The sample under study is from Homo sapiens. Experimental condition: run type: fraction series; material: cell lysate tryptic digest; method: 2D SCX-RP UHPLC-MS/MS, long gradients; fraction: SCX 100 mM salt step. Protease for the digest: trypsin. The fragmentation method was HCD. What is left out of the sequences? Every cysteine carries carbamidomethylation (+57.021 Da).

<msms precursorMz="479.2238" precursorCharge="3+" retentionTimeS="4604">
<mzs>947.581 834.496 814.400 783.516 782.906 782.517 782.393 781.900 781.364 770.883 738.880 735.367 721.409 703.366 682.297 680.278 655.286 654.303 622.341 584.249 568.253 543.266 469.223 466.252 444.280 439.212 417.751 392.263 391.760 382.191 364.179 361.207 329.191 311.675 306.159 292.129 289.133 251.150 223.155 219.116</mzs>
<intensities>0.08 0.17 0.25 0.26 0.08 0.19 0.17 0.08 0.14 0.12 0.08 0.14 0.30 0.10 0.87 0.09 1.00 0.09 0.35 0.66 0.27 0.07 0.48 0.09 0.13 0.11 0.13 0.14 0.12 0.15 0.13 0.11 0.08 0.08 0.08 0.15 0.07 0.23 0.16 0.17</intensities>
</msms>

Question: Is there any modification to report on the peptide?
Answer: Yes, specifically deamidation on Q5.

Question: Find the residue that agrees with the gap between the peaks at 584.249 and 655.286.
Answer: The match is alanine (A): gap 71.037, residue mass 71.037.

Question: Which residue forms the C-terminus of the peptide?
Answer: Arginine, R.

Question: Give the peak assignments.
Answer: 306.16 y(2), 469.22 y(3), 584.25 y(4), 655.29 y(5), 251.15 b(2), 382.19 b(3), 439.21 b(4), 568.25 b(5), 682.30 b(6), 781.36 b(7), 289.13 y(2)-NH3, 364.18 b(3)-H2O, 223.16 a(2), 654.30 a(6)

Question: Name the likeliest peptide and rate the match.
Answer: {"HIMGQ(deam)NVADYMR": "probable", "HIMGQN(deam)VADYMR": "unlikely"}
Same sequence; the site is what is uncertain.

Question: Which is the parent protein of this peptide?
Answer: Large ribosomal subunit protein uL18 (RPL5, P46777), residues 198 to 209.